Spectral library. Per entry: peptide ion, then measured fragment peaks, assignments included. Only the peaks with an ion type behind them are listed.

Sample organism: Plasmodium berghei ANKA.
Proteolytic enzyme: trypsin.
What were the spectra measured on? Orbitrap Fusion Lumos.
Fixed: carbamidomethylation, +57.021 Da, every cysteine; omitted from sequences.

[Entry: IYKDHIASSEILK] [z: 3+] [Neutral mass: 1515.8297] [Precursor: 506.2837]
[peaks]
129.102 ... 72.8 (y1-H2O);
130.086 ... 29.3 (y1-NH3);
136.076 ... 64.3 (immonium Y);
147.113 ... 47.6 (y1);
244.130 ... 6.9 (int KD);
249.160 ... 64.3 (a2);
253.094 ... 14.3 (int DH);
260.198 ... 28.4 (y2);
277.155 ... 7.8 (b2);
329.174 ... 9.8 (b5++);
366.177 ... 12.2 (int DHI);
373.282 ... 11.1 (y3);
375.153 ... 7.8 (int ASSE);
381.189 ... 7.2 (int KDH);
494.276 ... 11.0 (int KDHI);
499.289 ... 15.5 (y9++);
544.254 ... 10.7 (int YKDH);
556.803 ... 9.1 (y10++);
557.304 ... 12.3 (y10++ M+1);
563.784 ... 9.2 (b10-H2O++);
572.788 ... 19.9 (b10++);
589.360 ... 7.3 (y5);
611.848 ... 16.4 (y11-H2O++);
620.851 ... 58.5 (y11++);
629.340 ... 26.5 (a5);
657.338 ... 50.3 (b5);
676.390 ... 33.7 (y6);
693.378 ... 7.0 (y12-H2O++);
702.383 ... 74.1 (y12++);
702.884 ... 86.1 (y12++ M+1);
747.427 ... 100.0 (y7);
860.511 ... 20.5 (y8);
997.575 ... 10.2 (y9);
1094.588 ... 9.5 (y10-H2O);
1112.598 ... 14.2 (y10);
1113.605 ... 18.7 (y10 M+1);
1144.564 ... 29.3 (b10);
1257.651 ... 10.3 (b11);
1258.654 ... 11.8 (b11 M+1)
Conf.: near certain, 99%